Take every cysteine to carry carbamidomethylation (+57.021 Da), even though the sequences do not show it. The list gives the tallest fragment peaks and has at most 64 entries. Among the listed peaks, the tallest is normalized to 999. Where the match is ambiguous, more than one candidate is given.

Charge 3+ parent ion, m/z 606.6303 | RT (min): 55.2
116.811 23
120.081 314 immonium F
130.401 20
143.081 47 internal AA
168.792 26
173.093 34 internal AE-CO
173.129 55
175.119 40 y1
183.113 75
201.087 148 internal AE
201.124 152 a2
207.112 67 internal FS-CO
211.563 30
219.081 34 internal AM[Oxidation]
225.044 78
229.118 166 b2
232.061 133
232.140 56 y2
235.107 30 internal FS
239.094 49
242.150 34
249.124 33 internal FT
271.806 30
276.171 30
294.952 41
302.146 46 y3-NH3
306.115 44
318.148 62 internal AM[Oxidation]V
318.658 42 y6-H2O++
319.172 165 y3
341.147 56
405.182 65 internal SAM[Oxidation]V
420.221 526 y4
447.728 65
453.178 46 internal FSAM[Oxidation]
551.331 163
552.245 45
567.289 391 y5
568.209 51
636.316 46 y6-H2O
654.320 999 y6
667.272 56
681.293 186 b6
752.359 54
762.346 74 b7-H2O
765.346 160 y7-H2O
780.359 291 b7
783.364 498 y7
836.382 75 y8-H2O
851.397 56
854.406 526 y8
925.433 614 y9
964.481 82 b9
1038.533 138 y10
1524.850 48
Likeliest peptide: LDFSAM[Oxidation]VLAAESFTSGR (confidence 99%)
Modifications: oxidation on M6
Formula: C79H124N20O27S
Precursor mass error: +1.4 ppm
Bonds covered: 12 of 16
Protein: Probable E3 ubiquitin-protein ligase TRIML2 (TRIML2, Q8N7C3)
Position in protein: 287-303

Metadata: Sample from Homo sapiens. Digested with trypsin. How were the ions fragmented? By HCD.